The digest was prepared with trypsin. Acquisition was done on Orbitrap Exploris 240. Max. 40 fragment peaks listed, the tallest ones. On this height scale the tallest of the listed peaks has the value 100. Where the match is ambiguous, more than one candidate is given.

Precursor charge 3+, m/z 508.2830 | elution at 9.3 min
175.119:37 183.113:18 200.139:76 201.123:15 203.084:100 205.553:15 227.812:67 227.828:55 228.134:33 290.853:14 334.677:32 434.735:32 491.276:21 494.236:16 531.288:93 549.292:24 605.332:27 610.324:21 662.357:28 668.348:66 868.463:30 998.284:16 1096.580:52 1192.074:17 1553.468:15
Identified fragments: 531.288 is y5, 200.139 is b2, 668.348 is y6, 1096.580 is y10, 175.119 is y1, 228.134 is internal-NI, 334.677 is y6(2+), 434.735 is y8(2+), 868.463 is y8, 662.357 is y12(2+), 605.332 is y11(2+), 491.276 is y9(2+), 183.113 is b2-NH3, 201.123 is internal-LS
Suggested sequence: AKNIDLSLHGAIDR 99%
Matched intensity: 61%; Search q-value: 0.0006; Precursor neutral mass: 1521.827 Da; Stretches of unproven order: A1-K2, S7-L8, G10-D13